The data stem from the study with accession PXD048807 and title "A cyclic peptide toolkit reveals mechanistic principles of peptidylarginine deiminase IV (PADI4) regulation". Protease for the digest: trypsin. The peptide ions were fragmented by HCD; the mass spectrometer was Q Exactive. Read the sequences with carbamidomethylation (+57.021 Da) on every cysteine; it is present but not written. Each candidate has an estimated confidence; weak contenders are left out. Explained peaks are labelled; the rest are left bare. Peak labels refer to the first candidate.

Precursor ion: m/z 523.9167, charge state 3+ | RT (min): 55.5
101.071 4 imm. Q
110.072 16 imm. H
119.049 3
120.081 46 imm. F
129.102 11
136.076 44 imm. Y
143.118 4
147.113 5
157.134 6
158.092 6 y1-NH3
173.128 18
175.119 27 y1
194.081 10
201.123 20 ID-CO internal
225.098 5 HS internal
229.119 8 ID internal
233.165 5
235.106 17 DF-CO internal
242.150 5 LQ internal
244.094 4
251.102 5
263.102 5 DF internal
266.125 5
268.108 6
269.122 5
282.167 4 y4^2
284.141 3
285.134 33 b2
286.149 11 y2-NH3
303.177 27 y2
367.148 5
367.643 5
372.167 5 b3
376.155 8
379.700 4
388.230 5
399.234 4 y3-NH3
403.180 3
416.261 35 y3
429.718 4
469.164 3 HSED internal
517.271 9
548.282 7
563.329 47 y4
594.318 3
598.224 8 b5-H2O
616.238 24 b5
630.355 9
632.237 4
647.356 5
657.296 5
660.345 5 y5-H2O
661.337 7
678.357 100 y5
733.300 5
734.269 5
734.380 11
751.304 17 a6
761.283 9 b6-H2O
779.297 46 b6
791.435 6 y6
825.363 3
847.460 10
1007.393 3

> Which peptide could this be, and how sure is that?
  FHSEDYIDFLQR - almost certain